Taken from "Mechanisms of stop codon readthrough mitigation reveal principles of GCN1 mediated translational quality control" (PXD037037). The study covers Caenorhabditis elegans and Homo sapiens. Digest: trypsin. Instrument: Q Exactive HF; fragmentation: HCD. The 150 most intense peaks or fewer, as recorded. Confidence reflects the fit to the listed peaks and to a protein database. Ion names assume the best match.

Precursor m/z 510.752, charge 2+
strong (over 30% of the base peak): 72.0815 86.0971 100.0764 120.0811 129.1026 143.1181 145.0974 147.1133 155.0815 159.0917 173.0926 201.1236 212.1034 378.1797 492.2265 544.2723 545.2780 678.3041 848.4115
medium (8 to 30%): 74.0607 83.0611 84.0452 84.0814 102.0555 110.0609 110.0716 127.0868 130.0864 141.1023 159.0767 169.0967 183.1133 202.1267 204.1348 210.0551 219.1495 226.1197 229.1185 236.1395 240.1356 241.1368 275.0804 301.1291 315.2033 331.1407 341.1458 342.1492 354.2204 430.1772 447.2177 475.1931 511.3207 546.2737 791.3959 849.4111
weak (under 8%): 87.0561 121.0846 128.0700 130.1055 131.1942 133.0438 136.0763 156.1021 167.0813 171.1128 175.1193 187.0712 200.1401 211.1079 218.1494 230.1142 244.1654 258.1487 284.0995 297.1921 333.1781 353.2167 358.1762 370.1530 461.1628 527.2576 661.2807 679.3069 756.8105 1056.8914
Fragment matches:
74.0607: imm T
84.0814: imm K-NH3
86.0971: imm L/I
87.0561: imm N
129.1026: y1-H2O
130.0864: y1-NH3
130.1055: y1-H2O isotope
133.0438: imm C(cam)
143.1181: int. GI-CO
145.0974: a2
147.1133: y1
155.0815: b2-H2O
159.0767: int. TG
159.0917: imm W
171.1128: int. GI
173.0926: b2
200.1401: y2-H2O
201.1236: y2-NH3
202.1267: y2-NH3 isotope
212.1034: b3-H2O
218.1494: y2
230.1142: b3
275.0804: int. NC[Carbamidomethyl]
301.1291: int. WN
331.1407: y5-NH3 2+
378.1797: y3
461.1628: int. WNC[Carbamidomethyl]
492.2265: y4
661.2807: y5-NH3
678.3041: y5
679.3069: y5 isotope
791.3959: y6
848.4115: y7
849.4111: y7 isotope
Peptide: ATGIWNC[Carbamidomethyl]AK
P(correct): 0.99
Competing matches: -
Chemical formula: C44H69N13O13S; Calculated monoisotopic mass: 1019.4859 Da; Matched intensity: 57%; Backbone bonds with an ion: 7 of 8; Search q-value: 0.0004; Measured neutral mass: 1019.489 Da